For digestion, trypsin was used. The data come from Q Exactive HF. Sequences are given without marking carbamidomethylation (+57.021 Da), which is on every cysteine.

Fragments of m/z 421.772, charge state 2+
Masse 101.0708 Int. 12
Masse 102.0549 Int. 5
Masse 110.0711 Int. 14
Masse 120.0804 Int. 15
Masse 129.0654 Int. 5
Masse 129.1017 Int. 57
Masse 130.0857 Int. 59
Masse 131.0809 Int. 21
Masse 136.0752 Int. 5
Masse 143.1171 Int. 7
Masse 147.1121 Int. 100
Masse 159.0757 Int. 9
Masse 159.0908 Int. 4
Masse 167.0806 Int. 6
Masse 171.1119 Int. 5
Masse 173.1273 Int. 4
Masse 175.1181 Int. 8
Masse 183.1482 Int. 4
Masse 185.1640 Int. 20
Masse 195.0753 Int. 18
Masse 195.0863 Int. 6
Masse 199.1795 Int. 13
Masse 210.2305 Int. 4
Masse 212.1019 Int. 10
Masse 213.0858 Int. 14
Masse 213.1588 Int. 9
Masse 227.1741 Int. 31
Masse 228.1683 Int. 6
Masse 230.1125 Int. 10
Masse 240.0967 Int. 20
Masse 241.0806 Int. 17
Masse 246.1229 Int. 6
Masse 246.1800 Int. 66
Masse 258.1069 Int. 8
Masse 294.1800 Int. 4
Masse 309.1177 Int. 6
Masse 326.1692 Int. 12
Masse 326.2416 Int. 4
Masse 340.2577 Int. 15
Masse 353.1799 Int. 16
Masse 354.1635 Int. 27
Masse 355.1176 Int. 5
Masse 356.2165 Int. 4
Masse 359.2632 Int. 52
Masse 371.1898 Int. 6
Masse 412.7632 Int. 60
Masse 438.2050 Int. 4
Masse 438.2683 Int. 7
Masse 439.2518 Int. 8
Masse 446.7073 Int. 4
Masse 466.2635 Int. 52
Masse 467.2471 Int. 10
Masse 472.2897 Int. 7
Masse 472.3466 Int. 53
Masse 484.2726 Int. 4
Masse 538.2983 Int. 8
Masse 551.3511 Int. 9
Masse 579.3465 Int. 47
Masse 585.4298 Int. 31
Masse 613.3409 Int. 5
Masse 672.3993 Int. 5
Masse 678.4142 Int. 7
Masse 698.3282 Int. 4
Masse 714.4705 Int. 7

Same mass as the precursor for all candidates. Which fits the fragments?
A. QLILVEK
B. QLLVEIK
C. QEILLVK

Option C. b and y ions matched to peaks: 2 for A, 2 for B and 9 for C.

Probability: 0.99
Fragment ions: 147.1121 -> y1, 246.1800 -> y2, 412.7632 -> precursor-H2O++, 130.0857 -> y1-NH3, 129.1017 -> y1-H2O, 472.3466 -> y4, 466.2635 -> b4-H2O, 359.2632 -> y3, 579.3465 -> b5-H2O, 227.1741 -> int. IL, 585.4298 -> y5, 354.1635 -> b3-NH3, 240.0967 -> b2-H2O, 185.1640 -> int. LV-CO, 241.0806 -> b2-NH3, 353.1799 -> b3-H2O, 340.2577 -> int. ILL, 199.1795 -> int. IL-CO, 101.0708 -> a1, 230.1125 -> a2, 467.2471 -> b4-NH3, 213.1588 -> int. LV, 258.1069 -> b2, 714.4705 -> y6, 678.4142 -> b6-H2O, 228.1683 -> y2-H2O, 371.1898 -> b3, 102.0549 -> Imm-E, 356.2165 -> int. EIL, 326.2416 -> int. LLV, 484.2726 -> b4